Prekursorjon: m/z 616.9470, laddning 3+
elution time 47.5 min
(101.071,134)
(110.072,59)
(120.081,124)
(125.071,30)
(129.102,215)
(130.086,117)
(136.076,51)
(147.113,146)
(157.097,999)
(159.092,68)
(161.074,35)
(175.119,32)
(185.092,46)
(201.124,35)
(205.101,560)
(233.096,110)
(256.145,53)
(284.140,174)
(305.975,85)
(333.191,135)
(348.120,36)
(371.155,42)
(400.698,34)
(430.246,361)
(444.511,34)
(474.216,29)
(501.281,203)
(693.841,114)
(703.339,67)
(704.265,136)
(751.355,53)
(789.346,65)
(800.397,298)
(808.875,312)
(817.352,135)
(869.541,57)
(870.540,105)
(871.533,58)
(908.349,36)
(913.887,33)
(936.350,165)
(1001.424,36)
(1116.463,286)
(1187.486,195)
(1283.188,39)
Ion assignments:
| m/z | ion |
|---|---|
| 129.102 | y1-H2O |
| 130.086 | y1-NH3 |
| 147.113 | y1 |
| 157.097 | internal-PS-CO |
| 159.092 | imm(W) |
| 185.092 | internal-PS |
| 205.101 | a2 |
| 233.096 | b2 |
| 256.145 | internal-PW-CO |
| 284.140 | internal-PW |
| 333.191 | y2 |
| 348.120 | b3 |
| 371.155 | internal-PSDA |
| 400.698 | y7++ |
| 430.246 | y3 |
| 501.281 | y4 |
| 693.841 | y12++ |
| 703.339 | y6 |
| 751.355 | y13++ |
| 800.397 | y7 |
| 808.875 | y14++ |
| 936.350 | b8 |
Leading candidate: TMDDMGREIPSDAPWK, 99%
Modifications: none; Intensity explained: 70%; Bond coverage: 10 of 15; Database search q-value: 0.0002; Precursor neutral mass: 1847.819 Da; Stretches of unproven order: T1-M2, M5-E8, S11-D12

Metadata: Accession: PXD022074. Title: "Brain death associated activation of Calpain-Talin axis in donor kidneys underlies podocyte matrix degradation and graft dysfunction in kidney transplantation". Biological source: Homo sapiens. Cleavage enzyme: trypsin. Tandem mass spectra were obtained on Q Exactive HF.